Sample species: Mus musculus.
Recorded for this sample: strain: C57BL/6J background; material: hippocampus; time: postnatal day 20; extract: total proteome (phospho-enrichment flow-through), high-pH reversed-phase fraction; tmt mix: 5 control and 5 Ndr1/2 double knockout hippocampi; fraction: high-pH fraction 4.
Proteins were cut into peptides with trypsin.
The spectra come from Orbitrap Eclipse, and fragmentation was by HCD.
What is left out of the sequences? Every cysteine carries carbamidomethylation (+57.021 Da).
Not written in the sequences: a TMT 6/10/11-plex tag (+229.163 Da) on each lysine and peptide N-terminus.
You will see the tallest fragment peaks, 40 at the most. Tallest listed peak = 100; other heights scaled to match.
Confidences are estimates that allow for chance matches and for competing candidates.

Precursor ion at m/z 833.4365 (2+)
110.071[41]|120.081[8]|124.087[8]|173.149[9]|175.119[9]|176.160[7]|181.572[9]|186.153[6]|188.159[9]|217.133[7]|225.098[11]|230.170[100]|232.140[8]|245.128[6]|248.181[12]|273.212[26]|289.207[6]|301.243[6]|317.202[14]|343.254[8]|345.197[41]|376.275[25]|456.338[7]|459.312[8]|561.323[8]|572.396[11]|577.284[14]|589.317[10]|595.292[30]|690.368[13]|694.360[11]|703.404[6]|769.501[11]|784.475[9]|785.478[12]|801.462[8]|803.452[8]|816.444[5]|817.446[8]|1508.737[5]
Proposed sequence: SMELLTSSLNEGR
Certainty: 0.90
Other candidates: -
Modifications: only the fixed ones | Formula: C66[13C]4H121N18[15N]O25S | Share of listed intensity explained: 31% | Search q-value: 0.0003 | Species: Mus musculus | Neutral mass: 1664.858 Da | Order taken from the database: M2-E3, T6-E11
Assigned peaks: y1 at 175.12 | whole tag at 230.17 | y2 at 232.14 | a1 at 289.21 | b1 at 317.20 | b3 at 577.28 | b4 at 690.37 | b5 at 803.45